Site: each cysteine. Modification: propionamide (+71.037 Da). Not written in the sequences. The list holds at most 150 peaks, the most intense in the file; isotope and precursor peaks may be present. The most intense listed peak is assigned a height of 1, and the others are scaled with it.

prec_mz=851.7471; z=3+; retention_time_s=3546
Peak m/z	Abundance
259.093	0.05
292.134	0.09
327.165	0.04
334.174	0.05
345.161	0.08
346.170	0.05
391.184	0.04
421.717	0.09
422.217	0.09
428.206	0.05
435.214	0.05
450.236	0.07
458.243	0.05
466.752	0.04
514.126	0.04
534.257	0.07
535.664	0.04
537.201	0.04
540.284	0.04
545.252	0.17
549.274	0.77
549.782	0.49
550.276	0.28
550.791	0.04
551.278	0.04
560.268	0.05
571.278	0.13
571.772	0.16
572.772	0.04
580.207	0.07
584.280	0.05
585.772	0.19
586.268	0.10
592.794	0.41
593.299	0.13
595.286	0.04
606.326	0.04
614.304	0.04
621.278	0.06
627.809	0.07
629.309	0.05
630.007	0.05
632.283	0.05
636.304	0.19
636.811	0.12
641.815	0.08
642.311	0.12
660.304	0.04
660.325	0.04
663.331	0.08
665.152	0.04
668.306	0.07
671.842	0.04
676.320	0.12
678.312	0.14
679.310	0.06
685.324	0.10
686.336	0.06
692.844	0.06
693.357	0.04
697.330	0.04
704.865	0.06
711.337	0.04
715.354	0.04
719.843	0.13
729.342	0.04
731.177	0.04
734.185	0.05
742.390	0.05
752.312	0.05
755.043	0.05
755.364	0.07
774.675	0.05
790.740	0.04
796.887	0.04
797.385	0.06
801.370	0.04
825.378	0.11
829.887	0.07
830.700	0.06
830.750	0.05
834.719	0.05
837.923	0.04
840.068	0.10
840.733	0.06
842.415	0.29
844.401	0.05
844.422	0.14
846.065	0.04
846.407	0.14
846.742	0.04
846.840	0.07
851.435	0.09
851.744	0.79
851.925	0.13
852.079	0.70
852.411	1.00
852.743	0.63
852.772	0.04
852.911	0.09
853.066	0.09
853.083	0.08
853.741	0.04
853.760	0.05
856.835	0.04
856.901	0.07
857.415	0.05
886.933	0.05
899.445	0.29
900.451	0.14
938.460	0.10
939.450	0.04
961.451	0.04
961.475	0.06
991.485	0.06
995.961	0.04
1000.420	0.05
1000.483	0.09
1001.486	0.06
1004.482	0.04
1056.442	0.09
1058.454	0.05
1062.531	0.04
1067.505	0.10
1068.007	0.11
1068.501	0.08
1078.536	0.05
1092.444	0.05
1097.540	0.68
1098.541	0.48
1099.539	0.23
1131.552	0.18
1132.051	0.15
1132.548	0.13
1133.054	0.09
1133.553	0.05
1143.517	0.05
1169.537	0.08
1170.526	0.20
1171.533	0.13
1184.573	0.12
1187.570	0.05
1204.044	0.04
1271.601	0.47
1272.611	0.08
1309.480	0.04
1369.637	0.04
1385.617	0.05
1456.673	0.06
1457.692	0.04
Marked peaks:
- y4, 545.252
- y5 +S, 632.283
- y7 +PL, 842.415
- y7²⁺, 421.717
- y8 +G, 899.445
- y9 +T, 1000.483
- y10 +P, 1097.540
- y11 +S, 1184.573
- y11²⁺, 592.794
- y12 +S, 1271.601
- y12²⁺, 636.304
- y13²⁺ +L, 692.844
- y17²⁺, 938.460
- y19²⁺ +EE, 1067.505
- y20²⁺ +K, 1131.552
- b2 +YQ, 292.134
- b4 +KE, 549.274
- b5 +E, 678.312
- b6 +F, 825.378
- b8 +CG, 1056.442
- b9 +L, 1169.537
- b10²⁺ +L, 641.815
- b11 +S, 1369.637
- b11²⁺, 685.324
- b12 +S, 1456.673
- b17²⁺, 961.475
- b21²⁺, 1204.044
- y11-NH3²⁺, 584.280
- b5-H2O, 660.304
- b11-H2O²⁺, 676.320
- b12-H2O²⁺, 719.843
- a6, 797.385
- p³⁺, 851.744
- internal EE, 259.093
- internal CGL, 345.161
- internal CGLL, 458.243
- internal KEEF, 534.257
- internal EEFC, 580.207
- y7²⁺ iso1, 422.217
- b4 iso1, 550.276
- b4 iso2, 551.278
- y11²⁺ iso1, 593.299
- y12²⁺ iso1, 636.811
- b5 iso1, 679.310
- p³⁺ iso1, 852.079
- p³⁺ iso2, 852.411
- p³⁺ iso3, 852.743
- y8 iso1, 900.451
- y9 iso1, 1001.486
- y19²⁺ iso1, 1068.007
- y19²⁺ iso2, 1068.501
- y10 iso1, 1098.541
- y10 iso2, 1099.539
- y20²⁺ iso1, 1132.051
- y20²⁺ iso2, 1132.548
- y20²⁺ iso3, 1133.054
- y12 iso1, 1272.611
Potential peptides:
  YQKEEFCGLLSSPTGPLSSCHK | almost certain
Modifications: only the fixed ones; Chemical formula: C111H173N29O36S2; Theoretical neutral mass: 2552.2039 Da; Mass error: +6.1 ppm; Share of listed intensity explained: 64%; Bond coverage: 16 of 21; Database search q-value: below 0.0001; Source protein: IgGFc-binding protein (FCGBP, Q9Y6R7); Species: Homo sapiens

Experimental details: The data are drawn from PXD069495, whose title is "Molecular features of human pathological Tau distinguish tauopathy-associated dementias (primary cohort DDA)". The sample material stems from Homo sapiens. Recorded for this sample: material: cerebral cortex; clinical group: Alzheimer disease; extract: sarkosyl-insoluble fraction. The peptides come from proteins digested with trypsin. The instrument in this experiment was timsTOF Pro.